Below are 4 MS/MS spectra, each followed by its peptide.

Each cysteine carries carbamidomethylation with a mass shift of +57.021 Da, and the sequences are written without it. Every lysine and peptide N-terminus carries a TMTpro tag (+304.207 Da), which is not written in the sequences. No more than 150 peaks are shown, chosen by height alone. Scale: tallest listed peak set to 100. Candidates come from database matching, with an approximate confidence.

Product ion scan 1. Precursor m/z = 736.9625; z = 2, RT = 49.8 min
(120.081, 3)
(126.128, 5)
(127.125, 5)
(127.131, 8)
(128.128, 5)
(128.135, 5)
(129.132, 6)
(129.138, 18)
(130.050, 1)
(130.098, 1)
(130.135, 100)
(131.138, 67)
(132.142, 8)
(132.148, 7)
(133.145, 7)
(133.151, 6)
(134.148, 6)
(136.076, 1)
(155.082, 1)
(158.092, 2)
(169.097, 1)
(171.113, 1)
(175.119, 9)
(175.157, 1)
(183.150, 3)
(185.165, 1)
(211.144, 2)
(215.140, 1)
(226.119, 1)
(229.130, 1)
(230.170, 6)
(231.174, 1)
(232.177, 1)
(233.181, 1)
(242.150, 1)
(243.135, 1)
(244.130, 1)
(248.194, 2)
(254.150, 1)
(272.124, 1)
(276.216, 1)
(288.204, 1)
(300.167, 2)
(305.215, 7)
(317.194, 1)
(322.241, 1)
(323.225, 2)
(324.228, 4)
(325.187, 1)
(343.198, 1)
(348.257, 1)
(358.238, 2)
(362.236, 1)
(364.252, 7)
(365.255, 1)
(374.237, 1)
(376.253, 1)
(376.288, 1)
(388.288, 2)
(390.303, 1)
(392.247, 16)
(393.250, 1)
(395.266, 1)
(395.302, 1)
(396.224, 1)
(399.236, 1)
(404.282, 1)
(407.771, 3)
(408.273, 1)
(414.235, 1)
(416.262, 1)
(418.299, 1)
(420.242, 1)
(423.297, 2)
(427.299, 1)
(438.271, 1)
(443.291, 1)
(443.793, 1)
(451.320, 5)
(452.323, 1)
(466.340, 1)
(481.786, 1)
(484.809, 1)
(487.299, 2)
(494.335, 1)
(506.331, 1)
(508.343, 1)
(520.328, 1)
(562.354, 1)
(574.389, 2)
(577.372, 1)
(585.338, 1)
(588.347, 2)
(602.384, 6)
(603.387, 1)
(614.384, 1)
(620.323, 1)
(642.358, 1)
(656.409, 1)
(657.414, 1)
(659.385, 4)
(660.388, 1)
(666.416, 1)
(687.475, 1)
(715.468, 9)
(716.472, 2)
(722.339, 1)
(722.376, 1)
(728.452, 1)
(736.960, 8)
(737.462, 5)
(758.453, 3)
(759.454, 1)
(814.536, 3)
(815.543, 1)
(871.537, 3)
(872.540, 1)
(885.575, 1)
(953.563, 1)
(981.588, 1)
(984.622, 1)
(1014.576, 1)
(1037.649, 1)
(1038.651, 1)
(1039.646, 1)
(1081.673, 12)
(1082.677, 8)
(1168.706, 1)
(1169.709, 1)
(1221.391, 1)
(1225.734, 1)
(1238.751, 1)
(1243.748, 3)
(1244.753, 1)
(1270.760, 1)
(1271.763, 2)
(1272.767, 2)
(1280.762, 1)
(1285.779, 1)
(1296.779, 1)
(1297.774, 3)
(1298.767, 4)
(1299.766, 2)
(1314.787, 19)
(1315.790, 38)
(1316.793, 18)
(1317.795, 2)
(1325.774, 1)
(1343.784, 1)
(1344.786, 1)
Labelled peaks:
ion	m/z
y_1	175.12
y_3	317.19
y_4	416.26
y_5	487.30
y_6	588.35
y_7	659.39
y_8	758.45
y_9	871.54
y_10	984.62
y_11	1081.67
b_1	392.25
b_3	602.38
b_4	715.47
b_5	814.54
b_6	885.58
y_1-NH3	158.09
y_2-NH3	229.13
y_3-NH3	300.17
y_4-NH3	399.24
y_7-NH3	642.36
a_1	364.25
a_3	574.39
a_4	687.48
precursor-NH3²⁺	728.45
precursor²⁺	736.96
internal ATA-H2O	226.12
internal AVA	242.15
internal ATA	244.13
internal PIL	324.23
internal VATA	343.20
internal PILV	423.30
internal PILVA	494.34
tag ion	305.22
reporter ion	126.13
reporter ion	127.13
reporter ion	127.13
reporter ion	128.13
reporter ion	128.14
reporter ion	129.13
reporter ion	129.14
reporter ion	130.14
reporter ion	131.14
reporter ion	132.14
reporter ion	132.15
reporter ion	133.15
reporter ion	133.15
reporter ion	134.15
a_1 13C	365.26
b_1 13C	393.25
b_3 13C	603.39
y_7 13C	660.39
b_4 13C	716.47
precursor²⁺ 13C	737.46
y_8 13C	759.45
b_5 13C	815.54
y_9 13C	872.54
y_11 13C	1082.68
Ranking:
- SPILVATAVAAR (prob. 99%)
Modified residues: only the fixed ones
Formula: C60[13C]7H118N16[15N]2O18
Explained intensity: 68%
Bond coverage: 10 of 11

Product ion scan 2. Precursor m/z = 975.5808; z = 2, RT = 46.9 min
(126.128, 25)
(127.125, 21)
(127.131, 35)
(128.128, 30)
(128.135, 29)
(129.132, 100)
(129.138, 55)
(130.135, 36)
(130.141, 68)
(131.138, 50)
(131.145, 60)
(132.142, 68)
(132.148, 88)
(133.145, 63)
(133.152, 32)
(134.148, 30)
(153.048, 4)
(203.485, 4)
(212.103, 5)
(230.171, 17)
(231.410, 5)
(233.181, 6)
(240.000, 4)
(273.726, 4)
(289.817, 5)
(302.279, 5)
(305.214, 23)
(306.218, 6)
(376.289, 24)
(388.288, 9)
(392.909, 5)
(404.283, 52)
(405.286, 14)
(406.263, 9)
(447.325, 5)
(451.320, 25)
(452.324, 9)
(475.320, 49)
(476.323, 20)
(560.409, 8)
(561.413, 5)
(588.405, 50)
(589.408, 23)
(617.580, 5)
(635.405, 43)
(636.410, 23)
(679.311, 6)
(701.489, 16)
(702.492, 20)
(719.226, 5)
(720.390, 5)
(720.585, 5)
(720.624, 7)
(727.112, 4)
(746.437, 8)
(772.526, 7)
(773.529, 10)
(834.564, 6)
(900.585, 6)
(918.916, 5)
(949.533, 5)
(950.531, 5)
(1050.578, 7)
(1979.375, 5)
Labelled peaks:
ion	m/z
y_1	451.32
y_3	635.41
y_6	949.53
y_7	1050.58
b_1	404.28
b_2	475.32
b_3	588.41
b_4	701.49
b_5	772.53
b_6	900.59
y_4-NH3	746.44
a_1	376.29
a_2	447.33
a_3	560.41
tag ion	305.21
reporter ion	126.13
reporter ion	127.13
reporter ion	127.13
reporter ion	128.13
reporter ion	128.14
reporter ion	129.13
reporter ion	129.14
reporter ion	130.14
reporter ion	130.14
reporter ion	131.14
reporter ion	131.15
reporter ion	132.14
reporter ion	132.15
reporter ion	133.15
reporter ion	133.15
reporter ion	134.15
tag ion 13C	306.22
b_1 13C	405.29
y_1 13C	452.32
b_2 13C	476.32
a_3 13C	561.41
b_3 13C	589.41
y_3 13C	636.41
y_6 13C	950.53
Ranking:
- VALIAQTGEQPSK (prob. 99%)
Modified residues: only the fixed ones
Formula: C74[13C]14H150N18[15N]4O26
Explained intensity: 88%
Bond coverage: 9 of 12

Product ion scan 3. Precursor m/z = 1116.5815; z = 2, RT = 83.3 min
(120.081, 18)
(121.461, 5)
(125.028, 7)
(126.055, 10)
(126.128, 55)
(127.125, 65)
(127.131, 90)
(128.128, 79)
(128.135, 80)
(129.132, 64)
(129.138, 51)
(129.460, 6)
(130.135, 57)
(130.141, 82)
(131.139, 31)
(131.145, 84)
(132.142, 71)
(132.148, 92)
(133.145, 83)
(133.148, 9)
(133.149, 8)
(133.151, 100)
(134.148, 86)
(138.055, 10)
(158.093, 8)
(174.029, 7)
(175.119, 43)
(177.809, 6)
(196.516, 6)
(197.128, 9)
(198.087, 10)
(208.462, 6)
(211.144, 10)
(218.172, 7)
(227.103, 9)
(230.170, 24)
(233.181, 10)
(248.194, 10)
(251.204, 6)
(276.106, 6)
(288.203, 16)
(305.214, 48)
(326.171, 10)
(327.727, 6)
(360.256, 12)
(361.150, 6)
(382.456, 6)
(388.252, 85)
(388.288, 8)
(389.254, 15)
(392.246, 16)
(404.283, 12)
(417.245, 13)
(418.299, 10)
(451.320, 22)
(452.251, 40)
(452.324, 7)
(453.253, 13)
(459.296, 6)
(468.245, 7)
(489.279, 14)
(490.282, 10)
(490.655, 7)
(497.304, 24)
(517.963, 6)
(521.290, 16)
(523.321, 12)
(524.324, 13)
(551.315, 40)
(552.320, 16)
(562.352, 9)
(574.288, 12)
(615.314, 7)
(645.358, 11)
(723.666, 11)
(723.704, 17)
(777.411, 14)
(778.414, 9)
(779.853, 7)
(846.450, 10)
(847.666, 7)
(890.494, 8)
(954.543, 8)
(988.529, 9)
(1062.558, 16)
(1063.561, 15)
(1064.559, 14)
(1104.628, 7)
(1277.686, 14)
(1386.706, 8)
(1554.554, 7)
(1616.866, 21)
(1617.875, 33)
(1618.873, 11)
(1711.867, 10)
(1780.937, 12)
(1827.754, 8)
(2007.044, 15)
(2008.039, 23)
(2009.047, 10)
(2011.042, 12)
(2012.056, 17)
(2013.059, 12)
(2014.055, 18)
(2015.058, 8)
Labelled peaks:
ion	m/z
y_1	175.12
y_2	288.20
y_3	417.25
y_5	645.36
y_12	1386.71
y_15	1711.87
b_1	392.25
b_2	521.29
b_5	846.45
b_7	988.53
y_1-NH3	158.09
tag ion	305.21
reporter ion	126.13
reporter ion	127.13
reporter ion	127.13
reporter ion	128.13
reporter ion	128.14
reporter ion	129.13
reporter ion	129.14
reporter ion	130.14
reporter ion	130.14
reporter ion	131.14
reporter ion	131.15
reporter ion	132.14
reporter ion	132.15
reporter ion	133.15
reporter ion	133.15
reporter ion	133.15
reporter ion	133.15
reporter ion	134.15
Ranking:
- SEPLDAAVIEEELDELR (prob. 99%)
Modified residues: only the fixed ones
Formula: C90[13C]7H159N21[15N]2O36
Explained intensity: 59%
Bond coverage: 8 of 16

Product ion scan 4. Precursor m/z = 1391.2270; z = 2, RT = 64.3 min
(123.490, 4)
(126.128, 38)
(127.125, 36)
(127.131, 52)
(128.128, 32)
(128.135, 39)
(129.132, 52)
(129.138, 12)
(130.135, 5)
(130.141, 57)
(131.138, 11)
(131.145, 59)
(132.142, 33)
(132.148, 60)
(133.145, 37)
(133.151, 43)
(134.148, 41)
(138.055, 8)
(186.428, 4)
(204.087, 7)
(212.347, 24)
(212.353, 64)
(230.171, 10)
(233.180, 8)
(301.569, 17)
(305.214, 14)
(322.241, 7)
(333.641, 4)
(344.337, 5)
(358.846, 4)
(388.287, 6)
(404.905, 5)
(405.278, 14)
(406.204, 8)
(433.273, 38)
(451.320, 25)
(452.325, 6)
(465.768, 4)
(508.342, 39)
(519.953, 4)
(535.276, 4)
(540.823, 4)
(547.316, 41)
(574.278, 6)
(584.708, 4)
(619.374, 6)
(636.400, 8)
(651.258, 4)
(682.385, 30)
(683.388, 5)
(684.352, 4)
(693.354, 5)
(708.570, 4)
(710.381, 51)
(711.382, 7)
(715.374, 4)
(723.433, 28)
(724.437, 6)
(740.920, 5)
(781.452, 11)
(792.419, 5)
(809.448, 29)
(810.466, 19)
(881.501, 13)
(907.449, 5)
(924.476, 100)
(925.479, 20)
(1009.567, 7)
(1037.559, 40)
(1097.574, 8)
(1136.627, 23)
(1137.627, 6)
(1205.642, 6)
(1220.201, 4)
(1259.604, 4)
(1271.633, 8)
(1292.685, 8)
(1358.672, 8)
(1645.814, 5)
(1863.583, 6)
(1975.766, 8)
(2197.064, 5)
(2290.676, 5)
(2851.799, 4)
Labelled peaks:
ion	m/z
y_1	451.32
y_2	508.34
y_3	636.40
y_4	723.43
y_5	810.47
y_6	881.50
y_8	1097.57
y_10	1271.63
y_11	1358.67
y_14	1645.81
b_1	433.27
b_2	547.32
b_3	710.38
b_4	809.45
b_5	924.48
b_6	1037.56
b_7	1136.63
y_3-NH3	619.37
b_3-NH3	693.35
b_4-NH3	792.42
b_5-NH3	907.45
b_8-H2O	1205.64
b_9-H2O	1292.69
a_1	405.28
a_3	682.39
a_4	781.45
a_6	1009.57
tag ion	305.21
reporter ion	126.13
reporter ion	127.13
reporter ion	127.13
reporter ion	128.13
reporter ion	128.14
reporter ion	129.13
reporter ion	129.14
reporter ion	130.14
reporter ion	130.14
reporter ion	131.14
reporter ion	131.15
reporter ion	132.14
reporter ion	132.15
reporter ion	133.15
reporter ion	133.15
reporter ion	134.15
y_1 13C	452.33
a_3 13C	683.39
b_3 13C	711.38
y_4 13C	724.44
b_5 13C	925.48
b_7 13C	1137.63
Ranking:
- QNYVDLVSSLSSSSEASSQGK (prob. 99%)
Modified residues: only the fixed ones
Formula: C105[13C]14H195N27[15N]4O44
Explained intensity: 82%
Bond coverage: 16 of 20

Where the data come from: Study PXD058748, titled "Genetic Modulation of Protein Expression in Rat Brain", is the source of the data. The sample is from Rattus norvegicus. The protease used was trypsin. Mass spectrometer Orbitrap Fusion, fragmentation HCD.